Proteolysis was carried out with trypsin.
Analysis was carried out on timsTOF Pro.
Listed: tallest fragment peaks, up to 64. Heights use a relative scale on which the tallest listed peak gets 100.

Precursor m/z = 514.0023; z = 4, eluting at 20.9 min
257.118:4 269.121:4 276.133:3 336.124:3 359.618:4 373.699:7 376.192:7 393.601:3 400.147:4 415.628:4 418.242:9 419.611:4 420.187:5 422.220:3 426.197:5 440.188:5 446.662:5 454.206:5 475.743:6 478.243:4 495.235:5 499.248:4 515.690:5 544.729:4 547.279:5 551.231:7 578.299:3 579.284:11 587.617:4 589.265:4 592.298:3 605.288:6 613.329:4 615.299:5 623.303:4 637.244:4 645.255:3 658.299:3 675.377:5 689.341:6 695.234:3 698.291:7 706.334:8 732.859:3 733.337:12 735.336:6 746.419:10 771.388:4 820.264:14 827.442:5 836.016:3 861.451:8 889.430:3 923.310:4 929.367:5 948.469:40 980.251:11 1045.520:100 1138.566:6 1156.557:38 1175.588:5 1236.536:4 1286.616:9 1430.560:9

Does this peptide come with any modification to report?
Negative.

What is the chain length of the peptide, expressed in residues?
Peptide length = 20 residues.

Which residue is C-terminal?
R, arginine.

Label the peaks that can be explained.
  1045.520 y9
  948.469 y8
  1156.557 y10-NH3
  733.337 b9
  746.419 y6
  418.242 y3
  861.451 y7
  689.341 y12²⁺
  420.187 internal-QGFS
  675.377 y5
  547.279 y4
  499.248 internal-PSDAK
  589.265 b7
  623.303 y17³⁺
  276.133 internal-FQ
  658.299 b8-H2O
  422.220 y7-H2O²⁺
  578.299 y10-H2O²⁺
  732.859 y13²⁺

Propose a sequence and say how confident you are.
GAGAQGFSGFQPSDAKEKDR
Confidence: 99%
Other possibilities: nothing close

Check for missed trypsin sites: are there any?
missed=2; after K16 and K18.

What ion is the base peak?
The m/z 1045.520 peak is y9, meaning the last 9 residues (PSDAKEKDR), charge 1+.